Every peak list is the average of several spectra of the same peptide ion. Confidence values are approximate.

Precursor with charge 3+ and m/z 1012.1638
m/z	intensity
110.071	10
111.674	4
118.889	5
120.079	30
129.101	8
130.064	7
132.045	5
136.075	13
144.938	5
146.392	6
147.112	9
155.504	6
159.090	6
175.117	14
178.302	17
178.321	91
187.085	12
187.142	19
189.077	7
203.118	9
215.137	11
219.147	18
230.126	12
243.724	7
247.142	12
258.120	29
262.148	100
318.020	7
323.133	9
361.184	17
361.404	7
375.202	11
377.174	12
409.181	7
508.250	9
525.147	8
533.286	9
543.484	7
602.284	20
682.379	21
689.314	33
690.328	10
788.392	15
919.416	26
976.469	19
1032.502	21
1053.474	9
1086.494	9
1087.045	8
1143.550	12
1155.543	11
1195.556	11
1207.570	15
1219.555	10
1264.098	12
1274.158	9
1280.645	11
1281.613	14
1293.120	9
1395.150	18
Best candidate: VFNFIENPYRPVTFDYLMVSPQN[+0.9840]SR, 99%
Mods: deamidation on N23
Calculated mass: 3033.4695 Da
Cleavages seen: 12 of 24
Taxon: Escherichia coli
Residues whose order the peaks leave open: V1-F2, E6-D15, M18-V19, P21-Q22
What each peak is: 262.148 y2; 689.314 y6; 120.079 imm(F); 919.416 y8; 1032.502 y9; 602.284 y5; 219.147 a2; 361.184 b3; 1207.570 y20^2+; 175.117 y1; 136.075 imm(Y); 377.174 y3; 247.142 b2; 1264.098 y21^2+; 375.202 int(NFI); 1195.556 y10; 690.328 y6 isotope; 508.250 b4; 409.181 int(FNF)

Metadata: Taxonomy: Escherichia coli. MS/MS fragmentation: HCD.